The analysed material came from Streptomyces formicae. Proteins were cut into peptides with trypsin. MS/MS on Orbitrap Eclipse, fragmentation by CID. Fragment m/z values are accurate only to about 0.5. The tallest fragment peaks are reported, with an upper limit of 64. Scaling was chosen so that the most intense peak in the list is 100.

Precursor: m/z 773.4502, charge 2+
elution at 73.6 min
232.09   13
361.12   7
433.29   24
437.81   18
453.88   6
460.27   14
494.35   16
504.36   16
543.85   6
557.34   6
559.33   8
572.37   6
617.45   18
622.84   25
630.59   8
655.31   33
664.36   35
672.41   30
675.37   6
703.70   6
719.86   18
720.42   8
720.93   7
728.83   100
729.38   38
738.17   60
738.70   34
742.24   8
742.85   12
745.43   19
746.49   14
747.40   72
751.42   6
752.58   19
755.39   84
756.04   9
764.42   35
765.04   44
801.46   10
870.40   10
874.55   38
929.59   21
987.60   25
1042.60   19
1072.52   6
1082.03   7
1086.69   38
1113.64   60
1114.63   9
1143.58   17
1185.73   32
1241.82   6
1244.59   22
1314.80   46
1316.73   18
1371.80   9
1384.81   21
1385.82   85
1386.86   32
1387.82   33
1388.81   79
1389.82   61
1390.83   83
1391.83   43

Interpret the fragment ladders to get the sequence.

With a charge of 2+, the precursor at m/z 773.4502 amounts to 1544.886 Da as a neutral molecule.

y ladder (C-terminus first), start = water + proton (19.018):
y2 232.09: +213.07 = a gap, perhaps G + R, or N + V
y3 361.12: +129.03 = E
y4 460.27: +99.15 = V
y5 559.33: +99.06 = V
y6 672.41: +113.08 = L/I
y7 801.46: +129.05 = E
y8 929.59: +128.13 = Q
y9 1042.60: +113.01 = L/I
y10 1113.64: +71.04 = A
From the last y ion to the whole peptide (MH+): 432.25 = Q with the terminal +304.21

The b-ion series, read from the N-terminus, with a start of 1.007 (one proton):
b1 433.29: +432.28 = Q with the terminal +304.21
b2 504.36: +71.07 = A
b3 617.45: +113.09 = L/I
b4 745.43: +127.98 = Q
b5 874.55: +129.12 = E
b6 987.60: +113.05 = L/I
b7 1086.69: +99.09 = V
b8 1185.73: +99.04 = V
b9 1314.80: +129.07 = E
b10 1371.80: +57.00 = G
Going from the last b ion to the whole peptide (MH+ minus water): 156.08 = R

(+304.21)-QALQELVVEGR, calculated mass 1544.885 Da, is the peptide that was matched. The steps do not tell L from I, so the letters chosen there are not shown by the ladders.

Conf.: 0.99
Ion assignments:
232.09	y_2
361.12	y_3
460.27	y_4
559.33	y_5
672.41	y_6
801.46	y_7
929.59	y_8
1042.60	y_9
1113.64	y_10
557.34	y_10++
433.29	b_1
504.36	b_2
617.45	b_3
745.43	b_4
874.55	b_5
987.60	b_6
1086.69	b_7
1185.73	b_8
1314.80	b_9
1371.80	b_10
764.42	precursor-H2O++
1114.63	y_10 M+1